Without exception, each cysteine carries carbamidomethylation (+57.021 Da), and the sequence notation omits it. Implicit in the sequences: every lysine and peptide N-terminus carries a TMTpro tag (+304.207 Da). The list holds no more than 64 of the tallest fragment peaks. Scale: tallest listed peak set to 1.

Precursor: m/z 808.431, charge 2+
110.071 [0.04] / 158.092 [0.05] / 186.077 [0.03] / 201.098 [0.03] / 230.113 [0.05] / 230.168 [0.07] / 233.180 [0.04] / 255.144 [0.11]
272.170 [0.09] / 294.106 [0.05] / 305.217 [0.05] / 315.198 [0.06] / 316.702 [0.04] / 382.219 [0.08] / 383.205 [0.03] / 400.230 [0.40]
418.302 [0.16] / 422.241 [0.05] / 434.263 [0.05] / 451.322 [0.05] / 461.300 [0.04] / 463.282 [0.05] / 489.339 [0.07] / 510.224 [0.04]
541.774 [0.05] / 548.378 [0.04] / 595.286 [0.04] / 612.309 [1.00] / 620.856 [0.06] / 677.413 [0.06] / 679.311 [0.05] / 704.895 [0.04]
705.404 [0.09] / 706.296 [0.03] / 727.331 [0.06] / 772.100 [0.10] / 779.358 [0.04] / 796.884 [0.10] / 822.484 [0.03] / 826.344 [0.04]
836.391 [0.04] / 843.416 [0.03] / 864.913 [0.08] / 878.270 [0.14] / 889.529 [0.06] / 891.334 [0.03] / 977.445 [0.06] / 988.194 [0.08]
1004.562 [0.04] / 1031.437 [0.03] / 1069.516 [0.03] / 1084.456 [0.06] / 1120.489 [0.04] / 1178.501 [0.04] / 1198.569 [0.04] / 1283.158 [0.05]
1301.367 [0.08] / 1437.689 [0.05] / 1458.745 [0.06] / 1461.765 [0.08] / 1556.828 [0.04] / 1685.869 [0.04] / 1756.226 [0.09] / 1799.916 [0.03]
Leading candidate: LASELADPDQPR
Estimated confidence: firm, 99%
Monoisotopic mass: 1614.8538 Da
Explained intensity: 51%
Cleavages seen: 7 of 11
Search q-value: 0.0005
Taxon: Homo sapiens
Precursor neutral mass: 1614.847 Da
What each peak is:
- 158.09: y1-NH3
- 255.14: y2-NH3
- 272.17: y2
- 305.22: tag ion
- 382.22: y3-H2O
- 383.21: y3-NH3
- 400.23: y3
- 418.30: b1
- 489.34: b2
- 548.38: a3
- 595.29: y5-NH3
- 612.31: y5
- 677.41: a4
- 705.40: b4
- 727.33: y6
- 889.53: b6
- 1004.56: b7
- 1198.57: y11

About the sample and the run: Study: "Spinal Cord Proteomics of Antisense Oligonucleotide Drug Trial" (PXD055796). Organism of origin: Homo sapiens. The sample: run type: fraction series; material: spinal cord tissue; extract: high-pH reversed-phase peptide fraction; fraction: 49. Enzymatic digestion was performed using trypsin. Instrument: Orbitrap Astral; fragmentation: HCD.